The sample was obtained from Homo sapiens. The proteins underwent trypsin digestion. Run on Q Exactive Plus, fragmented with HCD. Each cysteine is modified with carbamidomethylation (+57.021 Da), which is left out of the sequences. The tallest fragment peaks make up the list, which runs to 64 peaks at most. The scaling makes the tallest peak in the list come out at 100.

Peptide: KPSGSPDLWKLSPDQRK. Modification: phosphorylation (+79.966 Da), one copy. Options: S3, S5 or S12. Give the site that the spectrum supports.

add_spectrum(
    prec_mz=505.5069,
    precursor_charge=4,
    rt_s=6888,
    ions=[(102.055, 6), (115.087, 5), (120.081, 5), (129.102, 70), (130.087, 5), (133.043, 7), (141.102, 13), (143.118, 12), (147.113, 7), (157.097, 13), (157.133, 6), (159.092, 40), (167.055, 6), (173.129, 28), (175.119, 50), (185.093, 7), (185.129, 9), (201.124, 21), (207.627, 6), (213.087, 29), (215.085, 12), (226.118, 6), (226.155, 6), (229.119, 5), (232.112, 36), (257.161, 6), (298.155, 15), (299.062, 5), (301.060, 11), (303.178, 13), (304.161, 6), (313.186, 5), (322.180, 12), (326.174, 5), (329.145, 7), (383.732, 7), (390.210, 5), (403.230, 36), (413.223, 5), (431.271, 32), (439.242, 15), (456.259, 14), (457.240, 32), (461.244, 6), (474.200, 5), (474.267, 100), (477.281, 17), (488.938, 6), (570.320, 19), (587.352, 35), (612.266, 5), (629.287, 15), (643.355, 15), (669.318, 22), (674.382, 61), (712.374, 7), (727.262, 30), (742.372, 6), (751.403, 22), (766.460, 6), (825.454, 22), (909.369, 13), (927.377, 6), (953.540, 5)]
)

Localized to S12: KPSGSPDLWKLS(ph)PDQRK. Supporting ion data: b5 at 457.240 and b7 at 669.318. Fit: S12, not S5. Ion(s) b3 2+ at 157.097, b5 at 457.240 and b7 at 669.318: match for S12, no match for S3.

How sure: 0.99
Interpreted peaks: 129.102 y1-H2O, 130.087 y1-NH3, 147.113 y1, 157.097 b3 2+, 159.092 imm W, 207.627 y3-NH3 2+, 226.155 b2, 313.186 b3, 322.180 y5 2+, 329.145 int(PSGS), 431.271 y3, 457.240 b5, 477.281 y8-H3PO4 2+, 570.320 y9-H3PO4 2+, 643.355 y5, 669.318 b7, 712.374 y6-H3PO4, 825.454 y7-H3PO4